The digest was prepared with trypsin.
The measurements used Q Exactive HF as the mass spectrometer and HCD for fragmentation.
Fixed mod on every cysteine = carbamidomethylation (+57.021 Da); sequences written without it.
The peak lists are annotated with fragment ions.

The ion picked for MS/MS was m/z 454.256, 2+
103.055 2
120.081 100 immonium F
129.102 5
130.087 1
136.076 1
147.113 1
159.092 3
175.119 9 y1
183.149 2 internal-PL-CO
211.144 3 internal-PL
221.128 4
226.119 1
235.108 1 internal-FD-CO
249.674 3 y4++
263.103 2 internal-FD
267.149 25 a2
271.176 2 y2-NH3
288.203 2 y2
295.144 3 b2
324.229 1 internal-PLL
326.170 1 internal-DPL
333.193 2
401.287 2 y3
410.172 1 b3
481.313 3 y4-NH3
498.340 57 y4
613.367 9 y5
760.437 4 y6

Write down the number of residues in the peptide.
Number of residues: 7.

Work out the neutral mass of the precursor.
Computed: 906.497 Da. Method: (m/z − 1.00728) × 2.

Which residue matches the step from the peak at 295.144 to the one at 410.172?
Subtraction gives 115.028, which matches the residue mass of aspartate (D) (115.027).

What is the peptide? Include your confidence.
FFDPLLR (confidence 99%)

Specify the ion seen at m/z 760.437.
The m/z 760.437 peak is y6, meaning the last 6 residues (FDPLLR), charge 1+.

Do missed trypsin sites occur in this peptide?
No missed sites.